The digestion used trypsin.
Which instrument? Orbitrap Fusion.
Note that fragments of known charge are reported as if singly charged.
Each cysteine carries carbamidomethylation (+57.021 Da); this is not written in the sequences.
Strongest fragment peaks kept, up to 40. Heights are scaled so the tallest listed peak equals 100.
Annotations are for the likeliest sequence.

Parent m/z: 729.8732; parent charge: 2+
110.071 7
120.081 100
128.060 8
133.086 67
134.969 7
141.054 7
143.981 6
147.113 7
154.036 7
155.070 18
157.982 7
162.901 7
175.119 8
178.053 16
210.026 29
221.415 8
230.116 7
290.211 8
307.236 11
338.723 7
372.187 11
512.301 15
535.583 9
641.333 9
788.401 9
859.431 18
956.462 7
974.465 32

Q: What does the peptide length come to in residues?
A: Number of residues: 12.

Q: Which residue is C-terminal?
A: Arginine (R)

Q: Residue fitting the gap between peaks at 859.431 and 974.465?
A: Peak-to-peak difference 115.034; matches aspartate (D), residue mass 115.027.

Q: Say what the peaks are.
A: 110.07 = imm(H), 120.08 = imm(F), 175.12 = y1+, 372.19 = b3+, 512.30 = y4+, 641.33 = y5+, 788.40 = y6+, 859.43 = y7+, 956.46 = y8-H2O+, 974.47 = y8+

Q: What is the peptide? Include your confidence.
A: (-17.03)-QLFLDAFEHSLR (99%)

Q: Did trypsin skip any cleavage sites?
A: There are none.